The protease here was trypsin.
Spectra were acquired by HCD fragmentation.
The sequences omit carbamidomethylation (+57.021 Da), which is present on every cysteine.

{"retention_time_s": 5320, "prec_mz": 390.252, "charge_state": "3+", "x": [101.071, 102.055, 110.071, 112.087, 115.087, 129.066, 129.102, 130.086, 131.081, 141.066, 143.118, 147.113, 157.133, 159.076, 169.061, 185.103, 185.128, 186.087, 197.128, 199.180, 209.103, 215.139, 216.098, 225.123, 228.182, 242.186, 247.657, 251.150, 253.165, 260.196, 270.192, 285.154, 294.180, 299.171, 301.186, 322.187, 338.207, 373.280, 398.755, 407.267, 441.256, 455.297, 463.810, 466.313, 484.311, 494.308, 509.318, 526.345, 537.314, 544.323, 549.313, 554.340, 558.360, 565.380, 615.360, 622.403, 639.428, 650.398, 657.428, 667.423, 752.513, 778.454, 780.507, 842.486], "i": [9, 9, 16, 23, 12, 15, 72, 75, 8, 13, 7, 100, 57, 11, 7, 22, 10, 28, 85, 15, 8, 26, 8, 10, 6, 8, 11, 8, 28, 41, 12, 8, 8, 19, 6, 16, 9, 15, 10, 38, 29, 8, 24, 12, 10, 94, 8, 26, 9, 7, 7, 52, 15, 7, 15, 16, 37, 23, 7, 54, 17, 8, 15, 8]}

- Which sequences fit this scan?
  ELLRVGQLLK - 99%

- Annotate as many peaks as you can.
  - 147.113: y1
- 494.308: b4-H2O
- 130.086: y1-NH3
- 129.102: y1-H2O
- 260.196: y2
- 407.267: y7++
- 441.256: int(RVGQ)
- 215.139: a2
- 463.810: y8++
- 650.398: b6-H2O
- 112.087: R-NH3 immonium
- 299.171: int(GQL)
- 558.360: y5
- 373.280: y3
- 247.657: b4-H2O++
- 398.755: y7-NH3++
- 484.311: y4-NH3
- 225.123: b2-H2O
- 101.071: Q immonium
- 338.207: b3-H2O
- 102.055: a1
- 778.454: b7-H2O
- 285.154: int(VGQ)
- 455.297: y8-NH3++
- 242.186: y2-H2O
- 657.428: y6